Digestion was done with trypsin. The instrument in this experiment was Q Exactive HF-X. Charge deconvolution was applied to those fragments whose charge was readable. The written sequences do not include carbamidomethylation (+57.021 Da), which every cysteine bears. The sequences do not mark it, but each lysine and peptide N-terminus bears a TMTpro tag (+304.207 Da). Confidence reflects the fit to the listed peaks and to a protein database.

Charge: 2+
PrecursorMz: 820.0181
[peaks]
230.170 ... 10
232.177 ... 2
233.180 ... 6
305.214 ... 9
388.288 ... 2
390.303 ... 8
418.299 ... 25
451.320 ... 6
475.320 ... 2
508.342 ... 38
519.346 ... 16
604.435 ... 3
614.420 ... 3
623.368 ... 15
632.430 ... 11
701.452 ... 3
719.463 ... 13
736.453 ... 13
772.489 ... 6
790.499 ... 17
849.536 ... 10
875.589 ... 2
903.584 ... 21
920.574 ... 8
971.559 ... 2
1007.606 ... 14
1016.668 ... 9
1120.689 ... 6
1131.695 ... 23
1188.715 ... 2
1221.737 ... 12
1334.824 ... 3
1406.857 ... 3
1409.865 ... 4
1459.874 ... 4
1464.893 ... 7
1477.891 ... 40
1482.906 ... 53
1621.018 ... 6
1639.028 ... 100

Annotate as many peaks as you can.
305.214 [intact tag]; 390.303 [a1]; 418.299 [b1]; 451.320 [y1]; 508.342 [y2]; 519.346 [b2]; 604.435 [a3]; 614.420 [b3-H2O]; 623.368 [y3]; 632.430 [b3]; 701.452 [b4-H2O]; 719.463 [b4]; 736.453 [y4]; 772.489 [b5-H2O]; 790.499 [b5]; 849.536 [y5]; 875.589 [a6]; 903.584 [b6]; 920.574 [y6]; 1007.606 [y7]; 1016.668 [b7]; 1120.689 [y8]; 1131.695 [b8]; 1188.715 [b9]; 1221.737 [y9]; 1639.028 [prec]

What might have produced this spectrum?
#1 LTLSALLDGK (prob. 99%)

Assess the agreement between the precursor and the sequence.
From the calculated m/z, 820.0179, an error of +0.2 ppm follows.